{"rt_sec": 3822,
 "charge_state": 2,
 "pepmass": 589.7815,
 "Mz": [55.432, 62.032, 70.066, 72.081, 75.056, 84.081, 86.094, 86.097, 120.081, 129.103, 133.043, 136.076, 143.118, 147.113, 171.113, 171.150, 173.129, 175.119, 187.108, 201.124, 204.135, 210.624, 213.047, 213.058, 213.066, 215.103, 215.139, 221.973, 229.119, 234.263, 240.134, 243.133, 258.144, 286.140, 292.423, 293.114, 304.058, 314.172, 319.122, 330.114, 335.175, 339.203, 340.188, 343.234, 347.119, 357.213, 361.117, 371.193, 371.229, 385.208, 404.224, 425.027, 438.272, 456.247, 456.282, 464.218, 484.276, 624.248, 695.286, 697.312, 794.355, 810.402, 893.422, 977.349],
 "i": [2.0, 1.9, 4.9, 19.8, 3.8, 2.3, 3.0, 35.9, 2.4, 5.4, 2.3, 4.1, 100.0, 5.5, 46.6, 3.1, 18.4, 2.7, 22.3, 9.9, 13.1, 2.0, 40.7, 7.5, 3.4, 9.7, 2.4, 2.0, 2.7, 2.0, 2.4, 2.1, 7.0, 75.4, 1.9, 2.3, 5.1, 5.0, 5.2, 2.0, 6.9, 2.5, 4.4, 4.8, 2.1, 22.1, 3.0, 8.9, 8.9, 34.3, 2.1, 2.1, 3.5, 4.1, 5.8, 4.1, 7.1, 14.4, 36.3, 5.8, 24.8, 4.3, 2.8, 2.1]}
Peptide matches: {"GIDVVAC[Carbamidomethyl]EMGK": "99%"}
PTMs: carbamidomethylation on C7
Chemical formula: C48H83N13O17S2
Calculated monoisotopic mass: 1177.5471 Da
Error: +1.1 ppm
Matched intensity: 74%
Cleavages seen: 9 of 10
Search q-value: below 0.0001
From protein: 5-methyltetrahydropteroyltriglutamate--homocysteine S-methyltransferase (CNAG_01890, J9VXF1)
Order not shown by the fragments: G1-I2
What each peak is:
- imm V, 72.08
- imm K-17, 84.08
- imm L/I, 86.10
- y(1)-18, 129.10
- imm C(cam), 133.04
- a(2), 143.12
- y(1), 147.11
- b(2), 171.11
- y(2)-17, 187.11
- int(ID-28), 201.12
- y(2), 204.14
- int(DV), 215.10
- int(ID), 229.12
- a(3), 258.14
- b(3), 286.14
- int(DVV), 314.17
- y(3), 335.18
- a(4), 357.21
- int(AC[Carbamidomethyl]E), 361.12
- b(4), 385.21
- a(5), 456.28
- y(4), 464.22
- b(5), 484.28
- y(5), 624.25
- y(6), 695.29
- y(7), 794.36
- y(8), 893.42

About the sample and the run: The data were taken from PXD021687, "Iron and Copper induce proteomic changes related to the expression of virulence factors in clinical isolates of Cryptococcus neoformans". The sample was prepared from Cryptococcus neoformans VNI. Protease used: trypsin. Mass spectrometer: Q Exactive HF.